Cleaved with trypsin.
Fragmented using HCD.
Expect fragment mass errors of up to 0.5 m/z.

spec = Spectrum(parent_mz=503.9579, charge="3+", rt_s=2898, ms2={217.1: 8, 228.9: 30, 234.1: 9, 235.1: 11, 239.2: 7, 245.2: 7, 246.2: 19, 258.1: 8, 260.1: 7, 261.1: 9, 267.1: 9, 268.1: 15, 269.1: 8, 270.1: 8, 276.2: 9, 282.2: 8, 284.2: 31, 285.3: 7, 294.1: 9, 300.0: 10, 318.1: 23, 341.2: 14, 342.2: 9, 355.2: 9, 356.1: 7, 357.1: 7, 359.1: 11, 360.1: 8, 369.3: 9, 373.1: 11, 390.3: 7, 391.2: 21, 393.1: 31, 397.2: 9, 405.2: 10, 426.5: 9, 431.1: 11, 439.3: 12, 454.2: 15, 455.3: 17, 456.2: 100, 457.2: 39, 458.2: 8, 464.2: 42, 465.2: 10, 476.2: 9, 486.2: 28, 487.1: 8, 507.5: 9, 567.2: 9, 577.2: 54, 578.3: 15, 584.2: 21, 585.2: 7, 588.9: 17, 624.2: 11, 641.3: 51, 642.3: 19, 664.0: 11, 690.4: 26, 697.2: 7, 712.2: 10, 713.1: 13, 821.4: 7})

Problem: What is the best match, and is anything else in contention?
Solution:
1) IAVIGLGNMGQPIAR | 99%

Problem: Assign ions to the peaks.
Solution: 246.2 [y_2], 284.2 [b_3], 341.2 [y_3-H2O], 359.1 [y_3], 397.2 [b_4], 454.2 [b_5], 456.2 [y_4], 457.2 [y_4 isotope], 464.2 [b_10^2+], 584.2 [y_5], 585.2 [y_5 isotope], 641.3 [y_6], 642.3 [y_6 isotope]

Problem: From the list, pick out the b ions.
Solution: b3, b4, b5 and b10.